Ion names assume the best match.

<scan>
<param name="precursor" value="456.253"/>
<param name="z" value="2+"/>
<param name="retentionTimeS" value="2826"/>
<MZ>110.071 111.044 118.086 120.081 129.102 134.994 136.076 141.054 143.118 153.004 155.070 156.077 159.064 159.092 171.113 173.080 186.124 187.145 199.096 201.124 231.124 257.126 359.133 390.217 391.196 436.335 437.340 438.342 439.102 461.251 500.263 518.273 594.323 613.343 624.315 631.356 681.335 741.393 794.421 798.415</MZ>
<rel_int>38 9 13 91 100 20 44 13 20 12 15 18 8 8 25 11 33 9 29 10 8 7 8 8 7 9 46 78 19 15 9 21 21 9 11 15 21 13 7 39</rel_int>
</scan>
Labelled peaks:
118.09  y(1) +V
594.32  y(5)
741.39  y(6) +F
798.42  y(7) +G
171.11  b(2) +LG
631.36  b(6)
794.42  b(7) +Y
391.20  y(7)-NH3++
613.34  b(6)-H2O
143.12  a(2)
461.25  FGKQ internal
120.08  immonium F
136.08  immonium Y
Putative peptide: LGFGKQYV, very strong
Molecular formula: C44H66N10O11; Monoisotopic mass: 910.4913 Da; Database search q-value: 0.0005; Taxon: Homo sapiens; Stretches of unproven order: G4-Q6

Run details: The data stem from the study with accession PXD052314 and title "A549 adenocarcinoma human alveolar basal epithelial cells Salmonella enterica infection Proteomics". Species listed for the study: Escherichia coli and Homo sapiens. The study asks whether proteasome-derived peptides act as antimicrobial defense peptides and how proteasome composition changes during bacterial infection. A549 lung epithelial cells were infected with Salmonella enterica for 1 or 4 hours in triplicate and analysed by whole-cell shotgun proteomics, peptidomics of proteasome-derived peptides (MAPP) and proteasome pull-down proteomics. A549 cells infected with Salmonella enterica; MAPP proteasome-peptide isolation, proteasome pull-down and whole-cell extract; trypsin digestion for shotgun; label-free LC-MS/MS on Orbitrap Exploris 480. Sample details: strain: A549; material: cells. Proteolytic digestion was not part of the sample preparation. Instrument: Orbitrap Exploris 480; fragmentation: HCD.